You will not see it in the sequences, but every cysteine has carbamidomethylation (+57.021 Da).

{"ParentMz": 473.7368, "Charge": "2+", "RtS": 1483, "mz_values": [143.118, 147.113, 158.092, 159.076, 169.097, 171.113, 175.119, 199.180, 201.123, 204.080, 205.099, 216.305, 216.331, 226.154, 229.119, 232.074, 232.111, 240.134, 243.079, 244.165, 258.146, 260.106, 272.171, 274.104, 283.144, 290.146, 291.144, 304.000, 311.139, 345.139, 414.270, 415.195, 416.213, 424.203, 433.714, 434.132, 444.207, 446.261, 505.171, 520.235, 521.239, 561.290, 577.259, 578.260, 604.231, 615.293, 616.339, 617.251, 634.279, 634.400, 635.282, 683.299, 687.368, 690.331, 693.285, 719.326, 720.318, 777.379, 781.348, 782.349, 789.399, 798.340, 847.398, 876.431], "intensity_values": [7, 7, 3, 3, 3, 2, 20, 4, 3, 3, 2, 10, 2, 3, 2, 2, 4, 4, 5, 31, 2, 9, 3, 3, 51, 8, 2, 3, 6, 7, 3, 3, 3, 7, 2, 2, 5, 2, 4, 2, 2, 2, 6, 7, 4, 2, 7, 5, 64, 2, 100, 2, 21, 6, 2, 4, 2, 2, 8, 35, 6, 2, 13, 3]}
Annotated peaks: {"y1": 147.113, "y2": 244.165, "y4": 414.270, "y7": 687.368, "y8": 847.398, "y8++": 424.203, "b2": 260.106, "y2-H2O": 226.154, "y8-H2O++": 415.195, "b8-H2O": 782.349, "a2": 232.111, "int(ASD)": 274.104, "int(ASDA)": 345.139, "int(CASD)": 434.132}
Peptide call: VCASDAVPK
Certainty: near certain
Mods: only the fixed ones
Mass error: +0.1 ppm
Explained intensity: 27%
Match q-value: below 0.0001
From protein: Translation machinery-associated protein 16 (TMA16, Q3T071)
Residues: 161-169
Organism: Bos taurus
Neutral mass: 945.459 Da
Further peaks fit a co-eluting peptide: YFGGTEDR, charge 2, m/z 472.71; its peaks: y1 175.119, y2 290.146, b2 311.139, y4 520.235, y5 577.259, y6 634.279, y7 781.348

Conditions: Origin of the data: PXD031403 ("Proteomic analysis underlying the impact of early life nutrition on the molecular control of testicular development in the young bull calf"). Sample origin: Bos taurus. Sample details: material: testes parenchyma. The proteins underwent trypsin digestion. For these measurements the instrument was Q Exactive and fragmentation was done by HCD.